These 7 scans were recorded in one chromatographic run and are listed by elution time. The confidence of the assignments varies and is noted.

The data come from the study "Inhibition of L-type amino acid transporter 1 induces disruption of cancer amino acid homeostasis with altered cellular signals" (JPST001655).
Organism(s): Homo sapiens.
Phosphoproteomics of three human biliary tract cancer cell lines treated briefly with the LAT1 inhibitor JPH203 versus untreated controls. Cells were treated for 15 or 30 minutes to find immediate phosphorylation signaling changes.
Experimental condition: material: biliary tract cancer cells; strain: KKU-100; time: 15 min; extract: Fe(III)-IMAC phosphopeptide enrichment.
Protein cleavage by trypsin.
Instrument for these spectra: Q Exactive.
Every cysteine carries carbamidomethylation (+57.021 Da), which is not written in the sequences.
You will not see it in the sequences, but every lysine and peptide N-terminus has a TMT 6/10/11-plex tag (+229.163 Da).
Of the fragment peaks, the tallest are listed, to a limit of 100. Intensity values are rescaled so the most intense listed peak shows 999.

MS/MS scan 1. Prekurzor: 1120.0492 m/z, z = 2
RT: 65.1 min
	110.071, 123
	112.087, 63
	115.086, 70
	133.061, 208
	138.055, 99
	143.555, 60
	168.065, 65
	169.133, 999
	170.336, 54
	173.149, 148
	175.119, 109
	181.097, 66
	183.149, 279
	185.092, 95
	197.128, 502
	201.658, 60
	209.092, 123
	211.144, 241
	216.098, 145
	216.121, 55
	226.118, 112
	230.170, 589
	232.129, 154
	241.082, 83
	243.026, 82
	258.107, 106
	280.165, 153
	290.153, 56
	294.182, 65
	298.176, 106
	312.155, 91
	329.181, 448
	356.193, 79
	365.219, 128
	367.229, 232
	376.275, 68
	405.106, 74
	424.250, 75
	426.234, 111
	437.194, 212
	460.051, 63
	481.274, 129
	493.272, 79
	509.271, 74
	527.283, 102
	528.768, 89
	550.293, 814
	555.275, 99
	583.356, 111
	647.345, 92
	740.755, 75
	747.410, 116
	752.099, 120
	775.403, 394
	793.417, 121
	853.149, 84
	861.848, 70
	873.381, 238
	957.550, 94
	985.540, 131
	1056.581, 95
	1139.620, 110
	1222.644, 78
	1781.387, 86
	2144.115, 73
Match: HGGS(ph)PQPLATTPLSQEPVN
Probability: 99%
Next best: none
Theoretical neutral mass: 2238.0885 Da | Explained intensity: 42% | Order not fixed by the main ion series: S4-Q6, P7-E16
Assigned peaks: y1 = 133.061 | y2 = 232.129 | y3 = 329.181 | b1 = 367.229 | b2 = 424.250 | b3 = 481.274 | b6 = 873.381 | y3-NH3 = 312.155 | b4-H3PO4 = 550.293 | b5-H3PO4 = 647.345 | b6-H3PO4 = 775.403 | b8-H3PO4 = 985.540 | b9-H3PO4 = 1056.581 | internal PLS-H2O = 280.165 | internal PLS = 298.176 | internal PLSQ = 426.234 | internal PLSQE = 555.275 | immonium H = 110.071 | intact tag = 230.170

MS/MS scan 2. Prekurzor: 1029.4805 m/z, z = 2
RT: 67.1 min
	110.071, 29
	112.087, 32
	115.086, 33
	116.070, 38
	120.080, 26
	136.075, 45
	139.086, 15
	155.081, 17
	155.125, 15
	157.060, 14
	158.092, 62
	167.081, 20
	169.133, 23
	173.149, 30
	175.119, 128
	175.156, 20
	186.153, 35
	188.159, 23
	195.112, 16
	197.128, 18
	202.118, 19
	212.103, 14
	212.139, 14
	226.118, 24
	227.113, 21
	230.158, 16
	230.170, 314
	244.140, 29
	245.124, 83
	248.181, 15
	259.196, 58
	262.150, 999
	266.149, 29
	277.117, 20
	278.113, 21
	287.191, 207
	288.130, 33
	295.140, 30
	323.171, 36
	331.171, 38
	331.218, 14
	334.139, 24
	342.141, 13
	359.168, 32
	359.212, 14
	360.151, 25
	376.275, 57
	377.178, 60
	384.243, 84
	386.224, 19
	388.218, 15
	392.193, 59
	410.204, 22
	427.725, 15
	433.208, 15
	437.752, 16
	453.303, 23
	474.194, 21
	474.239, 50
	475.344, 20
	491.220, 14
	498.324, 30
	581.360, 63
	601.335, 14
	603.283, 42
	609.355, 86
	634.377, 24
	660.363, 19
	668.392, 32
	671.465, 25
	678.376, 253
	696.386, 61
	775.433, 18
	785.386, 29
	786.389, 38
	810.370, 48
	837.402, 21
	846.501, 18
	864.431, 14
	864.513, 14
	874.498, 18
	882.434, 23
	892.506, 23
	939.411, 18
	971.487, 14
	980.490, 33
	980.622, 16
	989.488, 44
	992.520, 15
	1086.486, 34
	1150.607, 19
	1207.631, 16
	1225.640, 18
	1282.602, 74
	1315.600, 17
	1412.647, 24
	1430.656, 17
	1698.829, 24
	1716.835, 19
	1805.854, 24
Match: GPPQSPVFEGVY(ph)NN(deam)SR
Probability: 90%
Next best: none
Theoretical neutral mass: 2056.9458 Da | Explained intensity: 67% | Order not fixed by the main ion series: P3-Q4, P6-V7, F8-G10, V11-Y12
Assigned peaks: y1 = 175.119 | y2 = 262.150 | y3 = 377.178 | y4 = 491.220 | b1 = 287.191 | b2 = 384.243 | b4 = 609.355 | b5 = 696.386 | b7 = 892.506 | b10 = 1225.640 | y1-NH3 = 158.092 | y2-H2O = 244.140 | y2-NH3 = 245.124 | y3-H2O = 359.168 | y3-NH3 = 360.151 | y4-NH3 = 474.194 | b5-H2O = 678.376 | b6-H2O = 775.433 | b7-H2O = 874.498 | b9-H2O = 1150.607 | b10-H2O = 1207.631 | a1 = 259.196 | a3 = 453.303 | a4 = 581.360 | a5 = 668.392 | a7 = 864.513 | precursor-H3PO4++ = 980.490 | internal PV-CO = 169.133 | internal PP = 195.112 | internal PV = 197.128 | internal PQ = 226.118 | internal FE = 277.117 | internal PPQ = 323.171 | internal FEG = 334.139 | internal PPQS = 410.204 | internal VFEG = 433.208 | immonium R-NH3 = 112.087 | immonium F = 120.080 | immonium Y = 136.075 | intact tag = 230.170

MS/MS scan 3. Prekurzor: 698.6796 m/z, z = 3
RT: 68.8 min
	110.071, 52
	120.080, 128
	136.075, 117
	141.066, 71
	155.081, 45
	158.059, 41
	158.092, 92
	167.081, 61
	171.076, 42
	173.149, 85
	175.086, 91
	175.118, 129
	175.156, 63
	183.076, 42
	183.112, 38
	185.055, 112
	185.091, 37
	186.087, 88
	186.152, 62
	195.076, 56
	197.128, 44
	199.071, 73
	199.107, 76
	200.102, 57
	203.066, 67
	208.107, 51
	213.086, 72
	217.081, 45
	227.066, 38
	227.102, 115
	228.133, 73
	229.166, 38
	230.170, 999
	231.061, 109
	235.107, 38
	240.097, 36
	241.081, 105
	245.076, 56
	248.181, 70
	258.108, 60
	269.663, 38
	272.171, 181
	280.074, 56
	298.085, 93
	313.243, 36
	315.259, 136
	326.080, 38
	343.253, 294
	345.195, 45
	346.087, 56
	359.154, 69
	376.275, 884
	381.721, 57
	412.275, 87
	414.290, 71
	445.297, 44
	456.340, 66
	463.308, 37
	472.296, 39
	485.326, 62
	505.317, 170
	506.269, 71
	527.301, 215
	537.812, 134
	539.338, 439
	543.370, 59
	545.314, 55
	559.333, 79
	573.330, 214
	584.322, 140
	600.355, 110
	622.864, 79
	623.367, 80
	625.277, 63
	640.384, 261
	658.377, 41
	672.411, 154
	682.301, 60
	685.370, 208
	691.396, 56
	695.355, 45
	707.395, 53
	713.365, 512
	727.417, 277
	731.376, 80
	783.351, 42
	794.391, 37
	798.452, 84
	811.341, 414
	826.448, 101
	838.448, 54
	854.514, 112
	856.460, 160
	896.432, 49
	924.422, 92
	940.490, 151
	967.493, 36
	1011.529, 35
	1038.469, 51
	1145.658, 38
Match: LS(ph)DGEINAQESTYK at M+1
Probability: 98%
Next best: none
Theoretical neutral mass: 2092.0131 Da | Explained intensity: 55% | Order not fixed by the main ion series: S2-D3, A8-Q9
Assigned peaks: y1 = 376.275 | y2 = 539.338 | y3 = 640.384 | y4 = 727.417 | y5 = 856.460 | b1 = 343.253 | b3 = 625.277 | b4 = 682.301 | b5 = 811.341 | b6 = 924.422 | b7 = 1038.469 | y5-H2O = 838.448 | y6-NH3 = 967.493 | b2-H3PO4 = 412.275 | b3-H3PO4 = 527.301 | b4-H3PO4 = 584.322 | b5-H3PO4 = 713.365 | b6-H3PO4 = 826.448 | b7-H3PO4 = 940.490 | b8-H3PO4 = 1011.529 | a1 = 315.259 | a5 = 783.351 | a6 = 896.432 | internal NA-CO = 158.092 | internal NA = 186.087 | internal ES-H2O = 199.071 | internal AQ = 200.102 | internal ES = 217.081 | internal IN = 228.133 | internal QE-H2O = 240.097 | internal QE = 258.108 | immonium Y = 136.075 | intact tag = 230.170

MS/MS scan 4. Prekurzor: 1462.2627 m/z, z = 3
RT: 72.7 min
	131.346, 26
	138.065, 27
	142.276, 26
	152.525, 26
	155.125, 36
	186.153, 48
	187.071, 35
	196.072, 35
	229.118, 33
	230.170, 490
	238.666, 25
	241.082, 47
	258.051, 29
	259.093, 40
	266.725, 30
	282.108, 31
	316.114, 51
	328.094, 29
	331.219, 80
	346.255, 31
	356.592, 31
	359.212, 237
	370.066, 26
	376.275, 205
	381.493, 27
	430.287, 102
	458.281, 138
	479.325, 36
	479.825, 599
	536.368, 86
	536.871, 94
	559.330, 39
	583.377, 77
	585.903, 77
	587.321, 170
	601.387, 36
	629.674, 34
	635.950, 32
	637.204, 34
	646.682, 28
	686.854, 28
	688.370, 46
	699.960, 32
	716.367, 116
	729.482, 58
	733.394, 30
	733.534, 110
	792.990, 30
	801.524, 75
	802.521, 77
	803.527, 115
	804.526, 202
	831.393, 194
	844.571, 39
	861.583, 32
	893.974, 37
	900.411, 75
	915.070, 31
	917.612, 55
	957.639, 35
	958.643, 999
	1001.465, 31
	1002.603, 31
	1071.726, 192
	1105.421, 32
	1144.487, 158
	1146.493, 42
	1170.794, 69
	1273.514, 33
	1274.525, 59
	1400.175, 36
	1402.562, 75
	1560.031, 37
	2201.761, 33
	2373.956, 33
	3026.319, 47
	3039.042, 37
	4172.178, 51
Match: EVEEDS(ph)EDEEM(ox)S(ph)EDEEDDS(ph)SGEEVVIPQKK
Probability: 40%
Next best: EVEEDS(ph)EDEEM(ox)S(ph)EDEEDDSS(ph)GEEVVIPQKK (35%); EVEEDS(ph)EDEEM(ox)SEDEEDDS(ph)S(ph)GEEVVIPQKK (20%)
Assigned peaks (first sequence): y1 = 376.275 | y2 = 733.534 | y4 = 958.643 | y4++ = 479.825 | y5 = 1071.726 | y5++ = 536.368 | y6 = 1170.794 | y6++ = 585.903 | y8++ = 699.960 | y10++ = 792.990 | b1 = 359.212 | b2 = 458.281 | b3 = 587.321 | b4 = 716.367 | b5 = 831.393 | y3-NH3 = 844.571 | b6-H3PO4 = 900.411 | b8-H3PO4 = 1144.487 | b10-H3PO4 = 1402.562 | a1 = 331.219 | a2 = 430.287 | a3 = 559.330 | a4 = 688.370 | internal GE = 187.071 | internal VE = 229.118 | internal EE-H2O = 241.082 | internal EE = 259.093 | internal GEE = 316.114 | internal DS(ph)S = 370.066 | internal PQK = 583.377 | intact tag = 230.170 | y5++ iso1 = 536.871

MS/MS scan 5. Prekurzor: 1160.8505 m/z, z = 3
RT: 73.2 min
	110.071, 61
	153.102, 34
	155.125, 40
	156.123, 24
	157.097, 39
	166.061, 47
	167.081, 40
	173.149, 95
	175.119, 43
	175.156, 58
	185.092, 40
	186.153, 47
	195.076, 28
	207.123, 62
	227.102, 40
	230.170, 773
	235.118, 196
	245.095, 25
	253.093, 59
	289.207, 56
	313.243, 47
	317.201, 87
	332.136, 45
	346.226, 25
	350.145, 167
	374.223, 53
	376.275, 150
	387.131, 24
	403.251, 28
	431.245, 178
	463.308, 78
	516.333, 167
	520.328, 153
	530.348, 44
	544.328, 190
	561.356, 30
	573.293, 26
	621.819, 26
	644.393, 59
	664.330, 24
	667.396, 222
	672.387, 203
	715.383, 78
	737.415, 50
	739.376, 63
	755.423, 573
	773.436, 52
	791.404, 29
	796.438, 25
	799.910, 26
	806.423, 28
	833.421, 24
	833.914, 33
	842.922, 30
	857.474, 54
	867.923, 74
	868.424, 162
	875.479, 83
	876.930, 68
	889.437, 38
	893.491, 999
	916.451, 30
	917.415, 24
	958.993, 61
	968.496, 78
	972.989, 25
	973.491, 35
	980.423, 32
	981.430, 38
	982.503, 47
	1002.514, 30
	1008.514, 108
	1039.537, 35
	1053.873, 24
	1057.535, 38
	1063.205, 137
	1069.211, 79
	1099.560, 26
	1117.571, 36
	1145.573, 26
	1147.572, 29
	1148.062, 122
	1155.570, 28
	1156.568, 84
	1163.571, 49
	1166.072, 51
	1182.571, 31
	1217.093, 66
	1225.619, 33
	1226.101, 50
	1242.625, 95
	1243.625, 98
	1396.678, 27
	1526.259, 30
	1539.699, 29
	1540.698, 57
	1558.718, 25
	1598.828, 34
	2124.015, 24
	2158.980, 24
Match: SGGLQT(ph)PECLS(ph)REGS(ph)PIPHDPEFGSK
Probability: 30%
Next best: none
Assigned peaks: y1 = 376.275 | y2 = 463.308 | y3 = 520.328 | y4 = 667.396 | y5 = 796.438 | y6 = 893.491 | y7 = 1008.514 | y8 = 1145.573 | y8++ = 573.293 | y9 = 1242.625 | y9++ = 621.819 | b1 = 317.201 | b2 = 374.223 | b3 = 431.245 | b4 = 544.328 | b5 = 672.387 | y6-H2O = 875.479 | b6-H3PO4 = 755.423 | a1 = 289.207 | a2 = 346.226 | a3 = 403.251 | a4 = 516.333 | a5 = 644.393 | internal PH-CO = 207.123 | internal PE = 227.102 | internal PH = 235.118 | internal HD = 253.093 | internal PHD = 350.145 | internal PEC = 387.131 | immonium H = 110.071 | intact tag = 230.170 | y9 iso1 = 1243.625

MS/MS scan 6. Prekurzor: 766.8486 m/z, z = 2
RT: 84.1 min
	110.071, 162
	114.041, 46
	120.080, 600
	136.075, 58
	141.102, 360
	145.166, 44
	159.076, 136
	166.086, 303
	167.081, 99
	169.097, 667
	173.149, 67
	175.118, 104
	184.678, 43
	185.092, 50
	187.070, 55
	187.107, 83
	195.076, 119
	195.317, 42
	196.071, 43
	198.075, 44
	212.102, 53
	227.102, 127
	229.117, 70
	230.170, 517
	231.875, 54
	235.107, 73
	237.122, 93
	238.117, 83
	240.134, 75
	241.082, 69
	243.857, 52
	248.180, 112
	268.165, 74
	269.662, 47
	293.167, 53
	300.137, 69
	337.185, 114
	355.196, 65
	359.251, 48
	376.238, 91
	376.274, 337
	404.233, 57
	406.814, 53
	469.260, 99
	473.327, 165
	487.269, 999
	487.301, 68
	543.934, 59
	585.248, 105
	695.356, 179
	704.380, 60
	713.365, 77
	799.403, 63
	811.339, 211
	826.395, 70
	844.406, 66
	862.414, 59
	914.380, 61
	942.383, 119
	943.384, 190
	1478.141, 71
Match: SST(ph)PEMPAVSAF
Probability: 98%
Next best: none
Theoretical neutral mass: 1531.6833 Da | Explained intensity: 42% | Order not fixed by the main ion series: S1-S2, P4-E5, P7-S10
Assigned peaks: y1 = 166.086 | y2 = 237.122 | b2 = 404.233 | b3 = 585.248 | b5 = 811.339 | b6 = 942.383 | b3-H3PO4 = 487.269 | b5-H3PO4 = 713.365 | b6-H3PO4 = 844.406 | a2 = 376.238 | internal PAV = 268.165 | internal MPA = 300.137 | internal PAVS = 355.196 | immonium F = 120.080 | intact tag = 230.170

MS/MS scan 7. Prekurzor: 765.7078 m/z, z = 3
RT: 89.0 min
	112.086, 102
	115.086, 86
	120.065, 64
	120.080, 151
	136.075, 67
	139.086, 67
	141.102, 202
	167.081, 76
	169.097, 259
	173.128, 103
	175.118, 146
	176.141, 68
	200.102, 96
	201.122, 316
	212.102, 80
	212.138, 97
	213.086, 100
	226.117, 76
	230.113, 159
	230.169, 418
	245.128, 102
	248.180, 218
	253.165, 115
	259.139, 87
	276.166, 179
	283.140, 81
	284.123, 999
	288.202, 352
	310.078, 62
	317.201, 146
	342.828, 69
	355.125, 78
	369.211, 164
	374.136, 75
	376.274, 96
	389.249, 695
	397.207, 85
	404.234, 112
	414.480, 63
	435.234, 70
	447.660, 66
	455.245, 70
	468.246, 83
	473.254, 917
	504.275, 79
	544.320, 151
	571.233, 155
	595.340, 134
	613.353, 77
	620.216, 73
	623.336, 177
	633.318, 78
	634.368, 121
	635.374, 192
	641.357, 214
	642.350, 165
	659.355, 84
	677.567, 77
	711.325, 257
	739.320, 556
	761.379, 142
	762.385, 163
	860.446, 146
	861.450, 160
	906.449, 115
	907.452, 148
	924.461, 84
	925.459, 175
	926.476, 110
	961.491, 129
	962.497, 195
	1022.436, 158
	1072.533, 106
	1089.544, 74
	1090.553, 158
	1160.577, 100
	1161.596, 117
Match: SSS(ph)PAPADIAQTVQEDLRT
Probability: 95%
Next best: none
Theoretical neutral mass: 2294.0994 Da | Explained intensity: 49% | Order not fixed by the main ion series: P4-A5, P6-D8
Assigned peaks: y1 = 120.065 | y2 = 276.166 | y3 = 389.249 | y4 = 504.275 | y5 = 633.318 | y6 = 761.379 | y7 = 860.446 | y8 = 961.491 | y9 = 1089.544 | y10 = 1160.577 | b1 = 317.201 | b2 = 404.234 | b3 = 571.233 | b5 = 739.320 | b8 = 1022.436 | y2-NH3 = 259.139 | y9-NH3 = 1072.533 | b3-H3PO4 = 473.254 | b8-H3PO4 = 924.461 | a5 = 711.325 | internal PAD = 284.123 | internal PADI = 397.207 | internal PADIA = 468.246 | immonium R-NH3 = 112.086 | intact tag = 230.169 | y7 iso1 = 861.450